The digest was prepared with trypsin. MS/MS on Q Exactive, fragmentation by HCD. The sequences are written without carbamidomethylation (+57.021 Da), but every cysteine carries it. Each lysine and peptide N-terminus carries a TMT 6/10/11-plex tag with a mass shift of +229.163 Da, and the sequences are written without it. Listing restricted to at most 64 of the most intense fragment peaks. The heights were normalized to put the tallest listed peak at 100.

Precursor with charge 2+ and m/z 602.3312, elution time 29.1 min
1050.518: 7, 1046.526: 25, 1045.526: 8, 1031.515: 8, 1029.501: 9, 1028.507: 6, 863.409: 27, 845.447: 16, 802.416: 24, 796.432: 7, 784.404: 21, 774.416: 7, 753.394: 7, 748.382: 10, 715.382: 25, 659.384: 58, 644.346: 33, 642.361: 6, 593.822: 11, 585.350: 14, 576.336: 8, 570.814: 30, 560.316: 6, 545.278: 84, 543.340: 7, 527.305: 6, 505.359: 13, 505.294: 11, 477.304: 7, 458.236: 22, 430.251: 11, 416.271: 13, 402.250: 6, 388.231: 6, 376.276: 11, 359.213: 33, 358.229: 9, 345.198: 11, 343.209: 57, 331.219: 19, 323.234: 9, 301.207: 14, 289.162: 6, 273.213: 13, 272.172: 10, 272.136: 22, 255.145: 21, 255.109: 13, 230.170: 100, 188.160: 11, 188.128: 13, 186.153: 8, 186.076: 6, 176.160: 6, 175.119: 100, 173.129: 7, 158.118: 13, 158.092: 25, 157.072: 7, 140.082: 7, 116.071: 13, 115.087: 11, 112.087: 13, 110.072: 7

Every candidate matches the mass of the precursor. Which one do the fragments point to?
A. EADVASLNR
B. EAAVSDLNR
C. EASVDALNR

Option A: EADVASLNR. Matched ions (b and y): 13 for A, 8 for B and 8 for C.

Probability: 99%
Labelled peaks:
imm. R-NH3: 112.087
y1-NH3: 158.092
y1: 175.119
intact tag: 230.170
y2-NH3: 272.136
y2: 289.162
a1: 331.219
b1: 359.213
y3: 402.250
b2: 430.251
b3: 545.278
y5: 560.316
precursor-NH3^2: 593.822
y6-NH3: 642.361
b4: 644.346
y6: 659.384
b5: 715.382
y7: 774.416
b6-H2O: 784.404
b6: 802.416
y8: 845.447